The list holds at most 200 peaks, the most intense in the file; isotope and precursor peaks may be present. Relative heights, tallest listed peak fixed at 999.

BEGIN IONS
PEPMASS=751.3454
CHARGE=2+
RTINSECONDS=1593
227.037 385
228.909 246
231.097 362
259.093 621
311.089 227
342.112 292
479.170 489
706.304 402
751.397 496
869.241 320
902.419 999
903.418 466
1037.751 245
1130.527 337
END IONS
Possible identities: {"EELGGNPVNIHC[Carbamidomethyl]Y": "secure"}
Modifications: carbamidomethylation on C12 | Formula: C64H96N18O22S | Theoretical neutral mass: 1500.6667 Da | Cleavage: one end was not made by the enzyme
Matched peaks: a2 at 231.097; b2 at 259.093; y2 at 342.112; y3 at 479.170; y5 at 706.304; y7 at 902.419; y7 isotope at 903.418

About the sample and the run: Sample conditions: organism: Plasmodium falciparum; strain: NF54; extract: streptavidin pull-down of biotinylated proteins; method: nanoLC-MS/MS Orbitrap Exploris 480 DDA positive mode. Enzyme: trypsin. Fragmentation technique: HCD.